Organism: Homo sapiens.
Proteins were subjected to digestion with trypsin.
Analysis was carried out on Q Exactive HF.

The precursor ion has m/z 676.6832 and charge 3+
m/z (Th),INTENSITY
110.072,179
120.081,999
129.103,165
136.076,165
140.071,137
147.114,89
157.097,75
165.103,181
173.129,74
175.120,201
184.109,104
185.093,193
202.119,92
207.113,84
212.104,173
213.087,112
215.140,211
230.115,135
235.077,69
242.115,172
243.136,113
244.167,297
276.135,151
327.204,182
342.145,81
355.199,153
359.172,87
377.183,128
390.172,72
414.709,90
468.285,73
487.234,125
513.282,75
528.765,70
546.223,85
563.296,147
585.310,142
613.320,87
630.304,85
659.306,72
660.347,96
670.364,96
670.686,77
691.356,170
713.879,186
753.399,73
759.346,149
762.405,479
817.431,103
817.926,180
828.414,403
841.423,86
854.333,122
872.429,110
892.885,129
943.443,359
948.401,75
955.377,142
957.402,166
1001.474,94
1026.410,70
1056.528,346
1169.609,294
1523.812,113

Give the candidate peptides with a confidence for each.
QTFQPSGILLDHQTWTR (almost certain)

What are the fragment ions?
y1 (175.120), y4 (563.296), y5 (691.356), y6 (828.414), y6 2+ (414.709), y7 (943.443), y8 (1056.528), y8 2+ (528.765), y9 (1169.609), y9 2+ (585.310), y11 2+ (670.364), y12 2+ (713.879), y13 (1523.812), y13 2+ (762.405), b2 (230.115), b3 (377.183), y13-H2O 2+ (753.399), y14-H2O 2+ (817.431), y14-NH3 2+ (817.926), b2-H2O (212.104), b2-NH3 (213.087), b3-H2O (359.172), b4-H2O (487.234), b8-H2O (841.423), b12-H2O 2+ (660.347), a2 (202.119), precursor-H2O 3+ (670.686), int(PS-CO) (157.097), int(PS) (185.093), int(PSG) (242.115), int(FQ) (276.135), int(PSGI) (355.199), int(PSGIL) (468.285), imm. H (110.072), imm. F (120.081)